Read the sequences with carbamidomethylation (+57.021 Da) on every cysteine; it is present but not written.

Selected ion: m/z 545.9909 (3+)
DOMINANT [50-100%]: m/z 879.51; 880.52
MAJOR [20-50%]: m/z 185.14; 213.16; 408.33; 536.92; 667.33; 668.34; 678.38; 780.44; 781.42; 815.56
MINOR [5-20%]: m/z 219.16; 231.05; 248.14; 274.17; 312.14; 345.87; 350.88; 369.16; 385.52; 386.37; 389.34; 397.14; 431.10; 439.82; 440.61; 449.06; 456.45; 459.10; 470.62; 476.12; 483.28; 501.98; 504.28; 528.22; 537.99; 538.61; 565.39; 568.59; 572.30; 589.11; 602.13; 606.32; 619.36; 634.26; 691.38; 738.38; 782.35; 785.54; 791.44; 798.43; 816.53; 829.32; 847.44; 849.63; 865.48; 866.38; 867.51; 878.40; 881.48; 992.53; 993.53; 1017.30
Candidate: LTPLGKFSTAKFAVR
P(correct): 0.90
Modified residues: none
Formula: C77H126N20O19
Calculated mass: 1634.9508 Da
Mass error: +0.0 ppm
Intensity explained: 16%
Bonds covered: 5 of 14
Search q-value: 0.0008
Protein's organism: Homo sapiens
Neutral mass: 1634.951 Da
Assigned peaks: y8 (879.51); b4++ (213.16); y6 (691.38); b3 (312.14); y11++ (606.32); y2 (274.17)

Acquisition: Material from Homo sapiens was analysed. Sample details: strain: HEK293 Flp-In T-REx; material: centrosome-nucleus complexes; extract: streptavidin pull-down (BioID). Protease: trypsin. How were the spectra acquired? On Orbitrap Fusion, using CID. Fragment tolerance: 0.5 m/z.